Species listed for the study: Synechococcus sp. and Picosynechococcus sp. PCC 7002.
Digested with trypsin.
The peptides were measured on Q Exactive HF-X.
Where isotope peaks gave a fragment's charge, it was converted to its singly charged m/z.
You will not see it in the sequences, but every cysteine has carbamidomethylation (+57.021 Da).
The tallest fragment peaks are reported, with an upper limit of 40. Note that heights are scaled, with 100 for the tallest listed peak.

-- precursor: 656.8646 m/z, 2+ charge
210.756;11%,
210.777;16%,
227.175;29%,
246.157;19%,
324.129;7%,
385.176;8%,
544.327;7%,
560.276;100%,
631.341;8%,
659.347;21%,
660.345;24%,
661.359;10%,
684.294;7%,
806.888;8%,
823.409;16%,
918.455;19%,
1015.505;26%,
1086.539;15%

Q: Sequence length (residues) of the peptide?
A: 13 amino acid residues.

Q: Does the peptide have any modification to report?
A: No, nothing to report.

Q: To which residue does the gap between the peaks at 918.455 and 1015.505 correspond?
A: The spacing of 97.050 matches proline (P), whose residue mass is 97.053.

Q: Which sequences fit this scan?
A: IIAPSEASANLAR
Confidence in the match: very strong, 99%

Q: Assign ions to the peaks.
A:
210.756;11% unknown,
210.777;16% unknown,
227.175;29% b2,
246.157;19% y2,
324.129;7% unknown,
385.176;8% unknown,
544.327;7% y5,
560.276;100% unknown,
631.341;8% y6,
659.347;21% unknown,
660.345;24% unknown,
661.359;10% unknown,
684.294;7% unknown,
806.888;8% unknown,
823.409;16% unknown,
918.455;19% y9,
1015.505;26% y10,
1086.539;15% y11

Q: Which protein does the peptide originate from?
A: Glutamyl-tRNA(Gln) amidotransferase subunit A (gatA, B1XJG8, Picosynechococcus sp.), residues 310 to 322; number of other genes with the same peptide: 1.

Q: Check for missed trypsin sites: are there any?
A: No missed cleavages.